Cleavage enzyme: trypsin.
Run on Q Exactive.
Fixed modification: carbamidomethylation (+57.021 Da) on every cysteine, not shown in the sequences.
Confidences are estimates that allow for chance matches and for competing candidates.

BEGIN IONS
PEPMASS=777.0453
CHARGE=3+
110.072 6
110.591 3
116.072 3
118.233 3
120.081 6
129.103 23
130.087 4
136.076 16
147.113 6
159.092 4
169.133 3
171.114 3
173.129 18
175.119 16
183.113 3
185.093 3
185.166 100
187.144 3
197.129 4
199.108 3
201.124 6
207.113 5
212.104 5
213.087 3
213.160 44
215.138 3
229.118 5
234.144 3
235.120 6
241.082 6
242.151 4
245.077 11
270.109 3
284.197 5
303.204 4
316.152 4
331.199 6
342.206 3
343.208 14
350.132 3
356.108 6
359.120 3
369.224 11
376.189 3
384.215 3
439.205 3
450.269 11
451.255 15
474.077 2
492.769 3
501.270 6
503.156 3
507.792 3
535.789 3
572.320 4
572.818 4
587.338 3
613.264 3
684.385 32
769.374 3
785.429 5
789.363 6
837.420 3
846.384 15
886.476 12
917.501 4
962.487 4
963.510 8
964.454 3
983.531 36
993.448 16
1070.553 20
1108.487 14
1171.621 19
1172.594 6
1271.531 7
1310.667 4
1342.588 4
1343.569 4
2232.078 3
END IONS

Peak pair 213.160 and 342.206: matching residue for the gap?
Difference 129.046, in line with glutamate (E) (residue mass 129.043).

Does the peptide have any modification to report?
Negative.

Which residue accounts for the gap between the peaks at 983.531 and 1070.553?
The gap equals 87.022 and corresponds to serine (S), which has a residue mass of 87.032.

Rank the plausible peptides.
#1 LVEEDENDTITSPTTPHFGVK	confident

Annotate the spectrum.
ion	m/z
immonium H	110.072
immonium F	120.081
y1-H2O	129.103
y1-NH3	130.087
y1	147.113
internal PT-CO	171.114
internal SP	185.093
a2	185.166
internal TI-CO	187.144
internal TI-H2O	197.129
internal PT	199.108
internal VE-CO	201.124
b2	213.160
internal TI	215.138
internal VE	229.118
internal PH	235.120
internal ED	245.077
y3	303.204
b3	342.206
internal DEN	359.120
y7-H2O++	384.215
y4	450.269
y10++	535.789
y5	587.338
y6	684.385
y7	785.429
y8	886.476
y9	983.531
y10	1070.553
y11	1171.621

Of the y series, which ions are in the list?
y1, y3, y4, y5, y6, y7, y8, y9, y10 and y11.

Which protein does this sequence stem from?
cAMP-dependent protein kinase regulatory subunit (mcb, Q01386), residues 30 to 50.